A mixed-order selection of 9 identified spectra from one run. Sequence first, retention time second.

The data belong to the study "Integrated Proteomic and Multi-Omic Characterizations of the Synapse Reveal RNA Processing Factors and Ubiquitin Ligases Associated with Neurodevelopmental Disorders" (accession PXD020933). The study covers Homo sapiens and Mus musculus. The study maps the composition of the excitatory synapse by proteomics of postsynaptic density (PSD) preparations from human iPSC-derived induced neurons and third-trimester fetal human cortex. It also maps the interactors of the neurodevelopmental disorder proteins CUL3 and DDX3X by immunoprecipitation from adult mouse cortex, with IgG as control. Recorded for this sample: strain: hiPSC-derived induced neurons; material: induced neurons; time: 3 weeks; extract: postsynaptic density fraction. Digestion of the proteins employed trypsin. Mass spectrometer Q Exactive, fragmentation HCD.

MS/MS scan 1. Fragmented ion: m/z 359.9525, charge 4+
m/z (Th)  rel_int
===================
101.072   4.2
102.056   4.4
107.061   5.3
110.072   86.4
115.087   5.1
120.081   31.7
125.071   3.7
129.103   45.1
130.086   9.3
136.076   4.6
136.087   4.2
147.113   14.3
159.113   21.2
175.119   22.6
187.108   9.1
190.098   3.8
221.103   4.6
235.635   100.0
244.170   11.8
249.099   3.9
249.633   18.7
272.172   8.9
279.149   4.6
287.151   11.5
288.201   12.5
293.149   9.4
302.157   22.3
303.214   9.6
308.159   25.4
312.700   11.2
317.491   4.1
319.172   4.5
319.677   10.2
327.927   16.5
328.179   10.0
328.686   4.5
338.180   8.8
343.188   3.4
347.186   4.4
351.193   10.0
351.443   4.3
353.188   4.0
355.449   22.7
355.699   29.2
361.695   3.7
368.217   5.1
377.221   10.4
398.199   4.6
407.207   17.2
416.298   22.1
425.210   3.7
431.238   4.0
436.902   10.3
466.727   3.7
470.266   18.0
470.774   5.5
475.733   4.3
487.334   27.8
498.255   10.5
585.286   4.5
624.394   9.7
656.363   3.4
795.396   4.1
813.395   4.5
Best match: FRGHSVEHALRK
Certainty: 99%
Not ruled out: none found
Peak identities:
mz,ion
110.072,H immonium
129.103,y1-18
120.081,F immonium
355.699,p-17(4+)
487.334,y4
355.449,p-18(4+)
416.298,y3
159.113,int. SV-28
249.633,b4(2+)
470.266,y8(2+)
407.207,b7(2+)
147.113,y1
244.170,y4(2+)
287.151,b2-17
312.700,y5(2+)
498.255,b4
377.221,y6(2+)
624.394,y5
303.214,y2
293.149,b5(2+)
130.086,y1-17
187.108,int. SV
368.217,y6-18(2+)
398.199,b7-18(2+)
585.286,b5
813.395,b7
102.056,E immonium
475.733,b8(2+)
795.396,b7-18
317.491,b8(3+)
466.727,b8-18(2+)
343.188,b3-18
Eluted at 12.3 min

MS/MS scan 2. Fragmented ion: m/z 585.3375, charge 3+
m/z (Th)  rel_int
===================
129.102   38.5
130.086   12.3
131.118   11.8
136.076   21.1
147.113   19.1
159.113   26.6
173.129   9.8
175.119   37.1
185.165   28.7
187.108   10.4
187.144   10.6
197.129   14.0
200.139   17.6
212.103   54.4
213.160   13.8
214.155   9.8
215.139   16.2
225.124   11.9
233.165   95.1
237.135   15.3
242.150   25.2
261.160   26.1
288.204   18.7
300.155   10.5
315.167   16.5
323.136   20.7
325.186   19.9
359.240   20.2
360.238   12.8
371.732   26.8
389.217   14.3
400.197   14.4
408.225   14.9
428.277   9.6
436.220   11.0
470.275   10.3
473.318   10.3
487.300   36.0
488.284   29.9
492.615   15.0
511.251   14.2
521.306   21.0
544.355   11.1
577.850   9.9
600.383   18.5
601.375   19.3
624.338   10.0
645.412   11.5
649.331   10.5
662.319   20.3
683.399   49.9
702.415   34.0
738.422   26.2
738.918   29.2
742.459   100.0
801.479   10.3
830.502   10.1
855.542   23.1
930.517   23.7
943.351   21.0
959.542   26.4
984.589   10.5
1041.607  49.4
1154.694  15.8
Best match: FIQPNIGELPTALKGR
Certainty: 99%
Not ruled out: none found
Peak identities:
mz,ion
742.459,y7
233.165,a2
212.103,int. PN
683.399,y13(2+)
1041.607,y10
175.119,y1
738.918,y14-17(2+)
371.732,y7(2+)
738.422,y14-18(2+)
261.160,b2
242.150,int. IQ
855.542,y8
521.306,y10(2+)
325.186,int. PNI
1154.694,y11
389.217,b3
511.251,int. PNIGE
360.238,y3
645.412,y6
544.355,y5
984.589,y9
300.155,int. IGE
473.318,y4
624.338,int. PNIGEL
577.850,y11(2+)
214.155,int. IQ-28
428.277,y8(2+)
Eluted at 63.5 min

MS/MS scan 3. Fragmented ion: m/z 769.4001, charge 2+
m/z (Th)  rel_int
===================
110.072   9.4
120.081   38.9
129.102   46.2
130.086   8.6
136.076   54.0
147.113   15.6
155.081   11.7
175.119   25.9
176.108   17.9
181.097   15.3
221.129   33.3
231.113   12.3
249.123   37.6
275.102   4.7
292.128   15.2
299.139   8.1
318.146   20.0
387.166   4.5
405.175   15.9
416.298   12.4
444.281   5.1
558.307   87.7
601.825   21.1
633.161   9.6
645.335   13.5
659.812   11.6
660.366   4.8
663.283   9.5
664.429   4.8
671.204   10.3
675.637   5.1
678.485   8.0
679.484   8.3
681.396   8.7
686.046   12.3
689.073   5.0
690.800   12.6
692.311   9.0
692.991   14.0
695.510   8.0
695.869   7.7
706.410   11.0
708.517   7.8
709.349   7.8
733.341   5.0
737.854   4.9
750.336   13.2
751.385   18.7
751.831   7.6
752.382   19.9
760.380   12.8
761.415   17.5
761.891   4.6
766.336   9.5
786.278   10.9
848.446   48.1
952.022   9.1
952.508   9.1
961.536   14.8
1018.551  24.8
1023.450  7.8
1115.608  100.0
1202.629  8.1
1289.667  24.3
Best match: FTSSPGLSTEDLKR
Certainty: 99%
Not ruled out: none found
Peak identities:
mz,ion
1115.608,y10
558.307,y10(2+)
848.446,y7
120.081,F immonium
249.123,b2
221.129,a2
175.119,y1
1018.551,y9
1289.667,y12
601.825,y11(2+)
318.146,b3-18
761.415,y6
405.175,b4-18
961.536,y8
645.335,y12(2+)
416.298,y3
231.113,b2-18
155.081,int. PG
1202.629,y11
695.869,y13(2+)
660.366,y5
Eluted at 37.2 min

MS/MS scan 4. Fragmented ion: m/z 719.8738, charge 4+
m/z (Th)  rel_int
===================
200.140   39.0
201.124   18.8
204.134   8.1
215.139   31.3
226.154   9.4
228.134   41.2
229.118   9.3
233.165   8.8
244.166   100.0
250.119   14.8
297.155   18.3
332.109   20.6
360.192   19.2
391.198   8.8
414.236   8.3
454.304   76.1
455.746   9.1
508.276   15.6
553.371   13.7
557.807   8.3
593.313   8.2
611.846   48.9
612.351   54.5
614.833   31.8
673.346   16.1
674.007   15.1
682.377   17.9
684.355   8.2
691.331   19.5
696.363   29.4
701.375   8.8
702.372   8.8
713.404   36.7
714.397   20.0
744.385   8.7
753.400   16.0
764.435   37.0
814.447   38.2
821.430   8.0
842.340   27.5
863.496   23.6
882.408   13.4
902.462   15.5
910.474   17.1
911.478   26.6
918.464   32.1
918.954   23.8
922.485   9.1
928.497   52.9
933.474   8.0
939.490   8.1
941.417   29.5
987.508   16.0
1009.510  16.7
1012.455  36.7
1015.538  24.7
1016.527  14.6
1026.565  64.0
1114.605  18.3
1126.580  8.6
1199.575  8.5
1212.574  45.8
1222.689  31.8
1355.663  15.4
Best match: GKVEKDSTGLVNYLTDDLNTC(cam)VPLPK
Certainty: 99%
Not ruled out: none found
Peak identities:
mz,ion
244.166,y2
454.304,y4
928.497,y8
228.134,int. LN
200.140,int. LN-28
814.447,y7
713.404,y6
918.464,b17(2+)
614.833,b12(2+)
696.363,b13(2+)
911.478,y8-17
1015.538,b10
332.109,int. TDD
201.124,int. VE-28
1114.605,b11
910.474,y8-18
508.276,b10(2+)
902.462,b9
1355.663,y12-17
1016.527,y18(2+)
553.371,y5
226.154,y2-18
229.118,int. VE
455.746,y8-18(2+)
391.198,int. NYL
744.385,b7
414.236,b4
557.807,b11(2+)
Probably mixed in: TLPVYVSFVQVGK [z=2] - y2 204.134, b2 215.139, y7 764.435, y8 863.496, y9 1026.565, y11 1222.689
Eluted at 74.4 min

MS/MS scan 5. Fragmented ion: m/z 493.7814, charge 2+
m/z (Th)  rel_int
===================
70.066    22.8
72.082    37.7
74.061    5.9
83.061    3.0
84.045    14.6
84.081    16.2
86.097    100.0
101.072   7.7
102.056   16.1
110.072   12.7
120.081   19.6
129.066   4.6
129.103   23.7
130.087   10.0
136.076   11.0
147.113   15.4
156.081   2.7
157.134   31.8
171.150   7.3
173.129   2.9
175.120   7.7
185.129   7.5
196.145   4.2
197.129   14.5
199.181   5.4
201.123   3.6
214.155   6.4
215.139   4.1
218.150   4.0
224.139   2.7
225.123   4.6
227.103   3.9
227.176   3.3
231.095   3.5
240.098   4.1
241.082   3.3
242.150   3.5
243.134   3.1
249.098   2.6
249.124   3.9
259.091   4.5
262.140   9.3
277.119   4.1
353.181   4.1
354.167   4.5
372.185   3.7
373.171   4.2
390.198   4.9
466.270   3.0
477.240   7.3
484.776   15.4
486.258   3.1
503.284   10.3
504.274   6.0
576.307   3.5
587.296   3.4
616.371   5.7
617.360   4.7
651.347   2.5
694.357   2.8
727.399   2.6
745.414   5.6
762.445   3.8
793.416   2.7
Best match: QLEILQDK
Certainty: 99%
Not ruled out: none found
Peak identities:
mz,ion
86.097,L/I immonium
129.103,y1-18
84.081,K-17 immonium
102.056,E immonium
147.113,y1
484.776,p-18(2+)
84.045,E-18 immonium
503.284,y4
130.087,y1-17
262.140,y2
101.072,a1
214.155,a2
616.371,y5
745.414,y6
390.198,y3
225.123,b2-17
354.167,b3-17
373.171,y3-17
353.181,b3-18
372.185,y3-18
242.150,b2
486.258,y4-17
466.270,b4-18
224.139,b2-18
727.399,y6-18
Probably mixed in: SQIHDIVLVGGSTR [z=3] - y1 175.120, y5 477.240, y6 576.307, b6 694.357, b7 793.416
Eluted at 41.3 min

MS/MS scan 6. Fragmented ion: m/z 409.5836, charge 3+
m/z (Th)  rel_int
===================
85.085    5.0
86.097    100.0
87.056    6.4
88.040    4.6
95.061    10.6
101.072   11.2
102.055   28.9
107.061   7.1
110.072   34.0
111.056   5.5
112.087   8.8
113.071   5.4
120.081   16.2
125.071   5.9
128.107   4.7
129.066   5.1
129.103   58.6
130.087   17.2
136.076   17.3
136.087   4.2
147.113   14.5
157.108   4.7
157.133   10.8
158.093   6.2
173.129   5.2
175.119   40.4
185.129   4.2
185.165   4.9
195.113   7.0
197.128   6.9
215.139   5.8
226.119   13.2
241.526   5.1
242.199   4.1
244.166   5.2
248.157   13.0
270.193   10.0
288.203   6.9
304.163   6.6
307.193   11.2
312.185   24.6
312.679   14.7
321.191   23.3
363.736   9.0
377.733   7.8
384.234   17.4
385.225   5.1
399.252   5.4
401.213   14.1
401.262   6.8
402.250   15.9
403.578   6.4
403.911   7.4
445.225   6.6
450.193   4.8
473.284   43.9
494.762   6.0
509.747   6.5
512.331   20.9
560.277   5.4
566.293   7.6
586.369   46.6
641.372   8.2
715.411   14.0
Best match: RINKELANIR
Certainty: 99%
Not ruled out: none found
Peak identities:
mz,ion
86.097,L/I immonium
586.369,y5
473.284,y4
175.119,y1
102.055,E immonium
312.185,b5-18(2+)
321.191,b5(2+)
512.331,b4
384.234,b3
402.250,y3
312.679,b5-17(2+)
715.411,y6
248.157,b4-17(2+)
157.133,int. LA-28
270.193,b2
112.087,R-17 immonium
641.372,b5
377.733,b6(2+)
403.911,p-17(3+)
288.203,y2
403.578,p-18(3+)
87.056,N immonium
158.093,y1-17
157.108,y1-18
185.129,int. LA
242.199,a2
Eluted at 19.0 min

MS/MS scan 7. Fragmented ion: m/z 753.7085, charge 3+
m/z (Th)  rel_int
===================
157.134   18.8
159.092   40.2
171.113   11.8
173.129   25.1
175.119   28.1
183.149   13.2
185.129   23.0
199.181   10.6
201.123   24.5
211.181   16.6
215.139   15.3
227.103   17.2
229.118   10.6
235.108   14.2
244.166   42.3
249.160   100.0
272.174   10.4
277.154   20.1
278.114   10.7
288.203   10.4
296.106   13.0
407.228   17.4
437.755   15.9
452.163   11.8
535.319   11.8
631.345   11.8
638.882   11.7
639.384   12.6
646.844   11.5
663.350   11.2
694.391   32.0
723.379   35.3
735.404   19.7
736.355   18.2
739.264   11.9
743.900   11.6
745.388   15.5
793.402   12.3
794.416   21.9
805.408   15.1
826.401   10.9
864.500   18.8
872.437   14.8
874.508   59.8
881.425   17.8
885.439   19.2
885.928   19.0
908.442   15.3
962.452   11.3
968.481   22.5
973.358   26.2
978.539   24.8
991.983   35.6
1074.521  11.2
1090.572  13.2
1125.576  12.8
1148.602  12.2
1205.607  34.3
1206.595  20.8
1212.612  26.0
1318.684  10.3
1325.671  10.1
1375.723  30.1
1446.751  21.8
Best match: LYGGVC(cam)YAGIDTDPELKYPK
Certainty: 99%
Not ruled out: none found
Peak identities:
mz,ion
249.160,a2
874.508,y7
244.166,y2
991.983,y18(2+)
1205.607,y10
1375.723,y12
1446.751,y13
277.154,b2
407.228,y3
437.755,y7(2+)
805.408,y14(2+)
1090.572,y9
452.163,int. C(cam)YAG
535.319,y4
631.345,int. PELKY
278.114,int. YGG
1318.684,y11
Eluted at 61.6 min

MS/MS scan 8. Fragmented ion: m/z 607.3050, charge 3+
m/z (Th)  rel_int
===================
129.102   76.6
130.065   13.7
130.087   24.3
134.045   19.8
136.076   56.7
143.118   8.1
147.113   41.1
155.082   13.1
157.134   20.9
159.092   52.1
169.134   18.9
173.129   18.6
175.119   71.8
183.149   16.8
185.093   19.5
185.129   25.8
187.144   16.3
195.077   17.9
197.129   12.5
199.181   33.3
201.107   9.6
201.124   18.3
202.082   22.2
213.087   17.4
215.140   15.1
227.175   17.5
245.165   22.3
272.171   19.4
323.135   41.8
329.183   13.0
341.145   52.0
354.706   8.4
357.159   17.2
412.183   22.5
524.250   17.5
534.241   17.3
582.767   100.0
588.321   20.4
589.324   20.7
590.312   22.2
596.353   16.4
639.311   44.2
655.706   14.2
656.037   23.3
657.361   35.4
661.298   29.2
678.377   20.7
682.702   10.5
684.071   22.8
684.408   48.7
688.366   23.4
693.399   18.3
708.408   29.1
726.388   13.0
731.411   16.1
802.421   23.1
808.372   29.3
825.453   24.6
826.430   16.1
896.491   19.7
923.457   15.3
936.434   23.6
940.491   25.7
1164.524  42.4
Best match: ETQAILPMQFHSFDR
Certainty: 90%
Not ruled out: none found
Peak identities:
mz,ion
582.767,y9(2+)
175.119,y1
341.145,b3-18
639.311,y10(2+)
1164.524,y9
808.372,y6
661.298,y5
936.434,y7
412.183,b4-18
524.250,y4
213.087,b2-18
534.241,y8(2+)
357.159,int. PMQ
Eluted at 63.6 min

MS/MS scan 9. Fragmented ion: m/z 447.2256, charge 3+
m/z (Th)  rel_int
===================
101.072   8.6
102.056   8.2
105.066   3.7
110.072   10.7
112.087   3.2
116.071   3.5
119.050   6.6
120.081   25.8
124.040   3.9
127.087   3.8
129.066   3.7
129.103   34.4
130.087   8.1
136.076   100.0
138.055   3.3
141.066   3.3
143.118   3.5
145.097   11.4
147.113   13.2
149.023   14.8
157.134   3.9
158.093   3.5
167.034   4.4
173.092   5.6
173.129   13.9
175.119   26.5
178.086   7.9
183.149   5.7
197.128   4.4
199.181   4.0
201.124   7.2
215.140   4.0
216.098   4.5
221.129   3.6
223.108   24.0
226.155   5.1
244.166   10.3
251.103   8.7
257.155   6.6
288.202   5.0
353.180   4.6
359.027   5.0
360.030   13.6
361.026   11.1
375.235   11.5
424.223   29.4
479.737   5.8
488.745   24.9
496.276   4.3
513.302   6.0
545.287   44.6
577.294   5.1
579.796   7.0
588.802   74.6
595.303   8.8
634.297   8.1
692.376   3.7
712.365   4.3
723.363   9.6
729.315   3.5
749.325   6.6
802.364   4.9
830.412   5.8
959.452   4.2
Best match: YSLEGGRSDSLR
Certainty: 99%
Not ruled out: none found
Peak identities:
mz,ion
136.076,Y immonium
588.802,y11(2+)
545.287,y10(2+)
424.223,y8(2+)
175.119,y1
488.745,y9(2+)
223.108,a2
173.129,int. SL-28
375.235,y3
251.103,b2
102.056,E immonium
201.124,int. SL
579.796,y11-18(2+)
830.412,y8-17
479.737,y9-18(2+)
577.294,y5
288.202,y2
959.452,y9-17
158.093,y1-17
112.087,R-17 immonium
Eluted at 28.4 min